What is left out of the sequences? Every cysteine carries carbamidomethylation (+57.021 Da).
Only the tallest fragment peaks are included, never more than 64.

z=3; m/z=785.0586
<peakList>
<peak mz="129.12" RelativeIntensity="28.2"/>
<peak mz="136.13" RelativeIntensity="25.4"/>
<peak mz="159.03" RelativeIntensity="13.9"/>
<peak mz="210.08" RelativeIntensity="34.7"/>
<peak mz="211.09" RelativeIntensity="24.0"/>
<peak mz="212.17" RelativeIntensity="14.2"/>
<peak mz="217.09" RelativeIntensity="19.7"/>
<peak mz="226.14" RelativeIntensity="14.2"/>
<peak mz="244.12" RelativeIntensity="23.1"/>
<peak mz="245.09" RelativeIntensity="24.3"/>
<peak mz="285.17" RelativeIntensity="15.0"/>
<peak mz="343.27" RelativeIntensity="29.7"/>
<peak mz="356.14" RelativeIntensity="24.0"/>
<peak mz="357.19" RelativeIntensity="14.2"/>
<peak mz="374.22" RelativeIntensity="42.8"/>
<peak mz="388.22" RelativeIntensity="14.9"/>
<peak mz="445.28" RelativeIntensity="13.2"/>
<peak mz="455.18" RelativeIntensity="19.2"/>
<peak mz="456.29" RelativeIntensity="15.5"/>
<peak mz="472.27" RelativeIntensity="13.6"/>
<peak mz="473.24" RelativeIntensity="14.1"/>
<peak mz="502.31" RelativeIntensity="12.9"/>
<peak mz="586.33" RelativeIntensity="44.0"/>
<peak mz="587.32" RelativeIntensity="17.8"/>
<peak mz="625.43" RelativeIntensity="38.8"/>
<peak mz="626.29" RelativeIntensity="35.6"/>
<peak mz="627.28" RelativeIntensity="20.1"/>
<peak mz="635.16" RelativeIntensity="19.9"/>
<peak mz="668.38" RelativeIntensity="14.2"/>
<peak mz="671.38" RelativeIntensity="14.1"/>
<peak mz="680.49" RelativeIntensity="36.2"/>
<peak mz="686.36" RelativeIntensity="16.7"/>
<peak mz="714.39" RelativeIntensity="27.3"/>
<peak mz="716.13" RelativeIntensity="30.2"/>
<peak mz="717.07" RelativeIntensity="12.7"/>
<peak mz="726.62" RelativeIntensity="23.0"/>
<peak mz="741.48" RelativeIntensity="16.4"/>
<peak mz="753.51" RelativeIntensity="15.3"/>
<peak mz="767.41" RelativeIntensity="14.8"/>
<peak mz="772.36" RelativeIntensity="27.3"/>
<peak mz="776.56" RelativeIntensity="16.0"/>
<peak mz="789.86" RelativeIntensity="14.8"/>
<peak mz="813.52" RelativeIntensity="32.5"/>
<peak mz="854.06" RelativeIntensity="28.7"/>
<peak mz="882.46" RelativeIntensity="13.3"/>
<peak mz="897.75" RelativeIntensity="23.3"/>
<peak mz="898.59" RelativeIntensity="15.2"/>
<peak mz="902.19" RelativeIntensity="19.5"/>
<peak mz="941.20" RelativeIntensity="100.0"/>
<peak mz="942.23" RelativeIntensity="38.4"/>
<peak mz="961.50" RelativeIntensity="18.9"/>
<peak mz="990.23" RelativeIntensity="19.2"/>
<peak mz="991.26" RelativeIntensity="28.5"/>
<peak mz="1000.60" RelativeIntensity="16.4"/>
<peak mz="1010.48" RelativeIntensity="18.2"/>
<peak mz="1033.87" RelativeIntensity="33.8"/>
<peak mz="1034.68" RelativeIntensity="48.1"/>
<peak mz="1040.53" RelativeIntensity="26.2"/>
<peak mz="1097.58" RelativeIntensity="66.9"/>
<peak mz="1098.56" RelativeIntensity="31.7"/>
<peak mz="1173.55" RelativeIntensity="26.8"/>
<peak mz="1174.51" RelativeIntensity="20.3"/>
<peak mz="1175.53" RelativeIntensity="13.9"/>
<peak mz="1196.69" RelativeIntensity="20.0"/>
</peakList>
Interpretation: ASQSVSSYLAWYQQ[+0.9840]KPGQAPR (low, 60%); else ASQSVSSYLAWYQQKPGQ[+0.9840]APR (very low, 35%); else ASQSVSSYLAWYQ[+0.9840]QKPGQAPR (very low, 5%)
The site of the modification is ambiguous.
Precursor neutral mass: 2352.154 Da
Labelled peaks (best match): 941.20 = y(16)++ | 374.22 = b(4) | 625.43 = y(6) | 680.49 = y(11)++ | 1033.87 = y(18)++ | 716.13 = y(12)++ | 343.27 = y(3) | 854.06 = y(14)++ | 772.36 = y(13)++ | 1173.55 = y(10) | 136.13 = immonium Y | 356.14 = b(4)-H2O | 897.75 = y(15)++ | 1174.51 = y(10) M+1 | 455.18 = b(5)-H2O | 1010.48 = y(9) | 753.51 = y(7) | 473.24 = b(5) | 882.46 = y(8) | 445.28 = a(5)

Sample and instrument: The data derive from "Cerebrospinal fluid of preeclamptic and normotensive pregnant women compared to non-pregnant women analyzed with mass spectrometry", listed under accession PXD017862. The sample material stems from Homo sapiens. Recorded for this sample: material: cerebrospinal fluid. Digestion was done with trypsin. The fragmentation method was HCD, and the measurements were made on Orbitrap Fusion Lumos. The fragment scans are low resolution (about ±0.5 m/z).